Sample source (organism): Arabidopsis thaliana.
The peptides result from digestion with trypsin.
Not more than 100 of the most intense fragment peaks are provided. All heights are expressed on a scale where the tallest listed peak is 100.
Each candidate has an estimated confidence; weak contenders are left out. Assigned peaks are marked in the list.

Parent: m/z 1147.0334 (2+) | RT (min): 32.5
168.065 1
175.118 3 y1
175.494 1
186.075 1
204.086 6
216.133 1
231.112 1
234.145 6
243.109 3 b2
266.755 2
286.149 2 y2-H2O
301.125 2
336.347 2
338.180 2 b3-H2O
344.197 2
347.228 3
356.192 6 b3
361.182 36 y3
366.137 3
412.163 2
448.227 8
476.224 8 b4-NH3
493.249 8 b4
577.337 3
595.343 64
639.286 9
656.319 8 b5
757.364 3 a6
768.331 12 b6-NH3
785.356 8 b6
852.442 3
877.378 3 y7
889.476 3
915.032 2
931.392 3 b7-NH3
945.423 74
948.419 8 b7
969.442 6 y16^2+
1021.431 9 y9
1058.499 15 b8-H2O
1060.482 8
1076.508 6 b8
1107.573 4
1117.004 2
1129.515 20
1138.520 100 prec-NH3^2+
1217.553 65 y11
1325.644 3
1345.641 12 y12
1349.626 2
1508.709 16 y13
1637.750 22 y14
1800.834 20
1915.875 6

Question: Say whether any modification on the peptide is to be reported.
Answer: Modifications to report: none.

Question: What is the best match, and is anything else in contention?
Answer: QNLHYEYKPVGSHTYDGER
Estimated probability: 0.99